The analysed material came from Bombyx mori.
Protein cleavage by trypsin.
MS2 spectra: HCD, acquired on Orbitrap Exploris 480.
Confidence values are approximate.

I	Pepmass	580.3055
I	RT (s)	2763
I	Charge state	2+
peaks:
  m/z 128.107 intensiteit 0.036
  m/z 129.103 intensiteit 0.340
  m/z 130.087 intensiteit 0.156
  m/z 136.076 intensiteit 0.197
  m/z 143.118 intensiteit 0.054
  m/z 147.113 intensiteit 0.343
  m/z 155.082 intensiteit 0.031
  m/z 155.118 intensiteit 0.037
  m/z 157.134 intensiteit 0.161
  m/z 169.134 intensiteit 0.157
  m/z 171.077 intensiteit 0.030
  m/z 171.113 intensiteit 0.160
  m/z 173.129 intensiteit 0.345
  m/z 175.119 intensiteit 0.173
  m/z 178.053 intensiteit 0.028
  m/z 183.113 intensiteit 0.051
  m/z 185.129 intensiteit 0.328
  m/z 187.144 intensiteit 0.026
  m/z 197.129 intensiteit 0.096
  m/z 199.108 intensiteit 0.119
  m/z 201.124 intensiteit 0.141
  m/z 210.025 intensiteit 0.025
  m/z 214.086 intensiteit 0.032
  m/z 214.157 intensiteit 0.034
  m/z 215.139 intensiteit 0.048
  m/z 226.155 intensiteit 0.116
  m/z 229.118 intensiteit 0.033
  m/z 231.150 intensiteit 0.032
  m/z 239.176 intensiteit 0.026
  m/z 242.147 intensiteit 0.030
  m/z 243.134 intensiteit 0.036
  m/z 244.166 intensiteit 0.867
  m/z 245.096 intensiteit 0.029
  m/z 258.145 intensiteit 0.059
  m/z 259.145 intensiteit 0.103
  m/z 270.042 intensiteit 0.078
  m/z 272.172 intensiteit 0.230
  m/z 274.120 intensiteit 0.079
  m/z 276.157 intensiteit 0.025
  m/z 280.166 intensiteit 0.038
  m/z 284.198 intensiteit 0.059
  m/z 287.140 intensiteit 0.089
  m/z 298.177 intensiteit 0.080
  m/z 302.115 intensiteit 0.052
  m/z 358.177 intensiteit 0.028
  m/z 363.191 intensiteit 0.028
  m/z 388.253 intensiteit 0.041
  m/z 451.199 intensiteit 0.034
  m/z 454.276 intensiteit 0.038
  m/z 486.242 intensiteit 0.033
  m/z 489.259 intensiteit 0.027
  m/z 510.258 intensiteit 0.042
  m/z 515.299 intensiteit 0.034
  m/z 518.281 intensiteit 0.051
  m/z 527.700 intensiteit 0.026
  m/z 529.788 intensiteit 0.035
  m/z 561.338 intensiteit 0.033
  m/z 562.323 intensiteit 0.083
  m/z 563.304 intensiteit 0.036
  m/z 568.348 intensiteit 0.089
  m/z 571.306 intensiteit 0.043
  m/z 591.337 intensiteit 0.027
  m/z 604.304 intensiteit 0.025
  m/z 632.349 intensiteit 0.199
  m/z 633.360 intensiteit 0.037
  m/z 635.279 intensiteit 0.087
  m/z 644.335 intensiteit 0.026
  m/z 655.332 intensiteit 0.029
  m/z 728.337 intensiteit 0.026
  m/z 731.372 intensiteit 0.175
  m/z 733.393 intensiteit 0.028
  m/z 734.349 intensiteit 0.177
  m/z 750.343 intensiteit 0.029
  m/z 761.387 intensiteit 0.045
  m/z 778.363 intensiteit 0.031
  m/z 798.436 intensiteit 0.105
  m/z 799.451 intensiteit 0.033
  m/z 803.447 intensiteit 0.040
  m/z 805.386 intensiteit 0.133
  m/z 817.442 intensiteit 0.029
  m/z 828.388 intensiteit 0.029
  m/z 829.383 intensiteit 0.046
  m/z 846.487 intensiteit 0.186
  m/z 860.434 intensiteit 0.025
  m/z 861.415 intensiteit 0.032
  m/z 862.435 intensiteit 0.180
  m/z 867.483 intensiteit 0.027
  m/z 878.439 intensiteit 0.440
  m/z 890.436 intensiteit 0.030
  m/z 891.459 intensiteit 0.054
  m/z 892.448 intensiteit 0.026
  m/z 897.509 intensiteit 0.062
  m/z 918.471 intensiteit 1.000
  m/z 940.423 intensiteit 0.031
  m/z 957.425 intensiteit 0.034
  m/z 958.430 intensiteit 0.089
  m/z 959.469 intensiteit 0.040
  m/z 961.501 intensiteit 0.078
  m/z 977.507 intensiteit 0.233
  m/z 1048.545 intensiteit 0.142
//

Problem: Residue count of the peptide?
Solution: 10 residues.

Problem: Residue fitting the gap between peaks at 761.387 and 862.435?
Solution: The spacing of 101.048 matches threonine (T), whose residue mass is 101.048.

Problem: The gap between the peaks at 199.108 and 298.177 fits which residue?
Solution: Here the gap is 99.069, a match for valine (V) with its residue mass of 99.068.

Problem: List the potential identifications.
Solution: TPVTEPM[+15.9949]LQK, probability 99%

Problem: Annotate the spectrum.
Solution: 129.103: y1-H2O, 130.087: y1-NH3, 147.113: y1, 171.113: a2, 199.108: b2, 258.145: y2-NH3, 280.166: b3-H2O, 298.177: b3, 388.253: y3, 510.258: b5-H2O, 529.788: y9++, 568.348: y5-CH4SO, 571.306: precursor-H2O++, 632.349: y5, 761.387: y6, 798.436: y7-CH4SO, 862.435: y7, 897.509: y8-CH4SO, 961.501: y8